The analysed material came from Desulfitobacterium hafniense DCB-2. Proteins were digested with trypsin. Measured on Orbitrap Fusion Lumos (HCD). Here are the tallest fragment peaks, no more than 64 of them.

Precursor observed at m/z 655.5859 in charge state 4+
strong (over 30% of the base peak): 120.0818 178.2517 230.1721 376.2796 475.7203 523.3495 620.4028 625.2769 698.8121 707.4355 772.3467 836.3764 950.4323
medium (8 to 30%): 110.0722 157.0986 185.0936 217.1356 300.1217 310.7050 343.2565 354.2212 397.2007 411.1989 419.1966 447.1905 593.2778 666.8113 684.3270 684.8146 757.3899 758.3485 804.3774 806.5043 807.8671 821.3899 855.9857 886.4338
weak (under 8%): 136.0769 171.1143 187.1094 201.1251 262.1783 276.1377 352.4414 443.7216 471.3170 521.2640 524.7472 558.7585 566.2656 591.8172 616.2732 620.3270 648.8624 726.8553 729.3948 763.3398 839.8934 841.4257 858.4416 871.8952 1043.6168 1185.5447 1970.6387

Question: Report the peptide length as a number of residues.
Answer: 20 residues in total.

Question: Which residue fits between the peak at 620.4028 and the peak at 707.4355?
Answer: Measured gap 87.0327 versus residue mass 87.0320: a match to serine (S).

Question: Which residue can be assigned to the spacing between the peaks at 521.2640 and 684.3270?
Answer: Measured gap 163.0630 versus residue mass 163.0633: a match to tyrosine (Y).

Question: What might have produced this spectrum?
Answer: [TMT6plex]-GM[Oxidation]SYHQ[Deamidated]PSDFFAGAAVSPFK[TMT6plex], 0.99

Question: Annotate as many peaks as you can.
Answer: {"y1": 376.2796, "y2": 523.3495, "y2²⁺": 262.1783, "y3": 620.4028, "y3²⁺": 310.7050, "y4": 707.4355, "y4²⁺": 354.2212, "y5": 806.5043, "b3": 521.2640, "b4": 684.3270, "b5": 821.3899, "b5²⁺": 411.1989, "b6": 950.4323, "b6²⁺": 475.7203, "b9²⁺": 625.2769, "b10²⁺": 698.8121, "b11²⁺": 772.3467, "b12²⁺": 807.8671, "b13²⁺": 836.3764, "b14²⁺": 871.8952, "b4-CH4SO": 620.3270, "b5-CH4SO": 757.3899, "b6-CH4SO": 886.4338, "b8-H2O²⁺": 558.7585, "b9-CH4SO": 1185.5447, "b9-H2O²⁺": 616.2732, "b11-H2O²⁺": 763.3398, "int PS-CO": 157.0986, "int AV": 171.1143, "int PS": 185.0936, "int VS": 187.1094, "int FAG": 276.1377, "int PSD": 300.1217, "int PSDF": 447.1905, "Imm-H": 110.0722, "Imm-F": 120.0818, "Imm-Y": 136.0769, "intact tag": 230.1721}

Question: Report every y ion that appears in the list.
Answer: y1, y2, y3, y4 and y5.

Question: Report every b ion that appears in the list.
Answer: b3, b4, b5, b6, b9, b10, b11, b12, b13 and b14.